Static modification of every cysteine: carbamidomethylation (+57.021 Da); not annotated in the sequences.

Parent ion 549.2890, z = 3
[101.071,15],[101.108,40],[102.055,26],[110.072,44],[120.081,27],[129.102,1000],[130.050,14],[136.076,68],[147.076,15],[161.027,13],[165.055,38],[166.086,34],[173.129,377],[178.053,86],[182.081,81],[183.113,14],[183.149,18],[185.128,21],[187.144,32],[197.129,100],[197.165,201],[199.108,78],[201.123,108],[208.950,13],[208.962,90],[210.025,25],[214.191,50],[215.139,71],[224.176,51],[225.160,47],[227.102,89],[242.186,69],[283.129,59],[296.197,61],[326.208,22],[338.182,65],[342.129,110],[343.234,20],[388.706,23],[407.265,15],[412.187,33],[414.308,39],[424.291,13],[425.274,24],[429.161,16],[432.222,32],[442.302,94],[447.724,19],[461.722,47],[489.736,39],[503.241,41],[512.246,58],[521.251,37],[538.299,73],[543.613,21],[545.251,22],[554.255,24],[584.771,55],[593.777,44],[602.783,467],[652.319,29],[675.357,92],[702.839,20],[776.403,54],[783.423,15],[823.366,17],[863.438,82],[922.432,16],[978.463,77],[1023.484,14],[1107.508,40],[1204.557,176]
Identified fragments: y1 at 182.081; y2 at 283.129; y4 at 538.299; y5 at 675.357; y5++ at 338.182; y6 at 776.403; y6++ at 388.706; y7 at 863.438; y7++ at 432.222; y8 at 978.463; y8++ at 489.736; y9 at 1107.508; y9++ at 554.255; y10 at 1204.557; y10++ at 602.783; y11++ at 652.319; y12++ at 702.839; b2 at 242.186; b3 at 343.234; b4 at 442.302; b7 at 783.423; y9-H2O++ at 545.251; y10-H2O++ at 593.777; b2-H2O at 224.176; b2-NH3 at 225.160; b3-NH3 at 326.208; b4-H2O at 424.291; b4-NH3 at 425.274; a1 at 101.108; a2 at 214.191; a4 at 414.308; prec-NH3+++ at 543.613; int(TV-CO) at 173.129; int(TV-H2O) at 183.113; int(IT-CO) at 187.144; int(VP) at 197.129; int(PE-CO) at 199.108; int(TV) at 201.123; int(IT) at 215.139; int(PE) at 227.102; int(PED) at 342.129; int(PEDS) at 429.161; imm. E at 102.055; imm. H at 110.072; imm. Y at 136.076
Top hit: KITVPEDSTHRVTY
Confidence: 99%
PTMs: none; Calculated monoisotopic mass: 1644.8471 Da; Matched intensity: 61%; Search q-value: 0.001; Precursor neutral mass: 1644.845 Da; Order not shown by the fragments: K1-I2, R11-V12

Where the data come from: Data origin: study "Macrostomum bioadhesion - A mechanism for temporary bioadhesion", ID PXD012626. Sample species: Macrostomum lignano. Experimental condition: strain: DV1; material: adhesive footprints. The proteins underwent chymotrypsin digestion. Fragmentation was carried out by HCD, with Q Exactive as the instrument.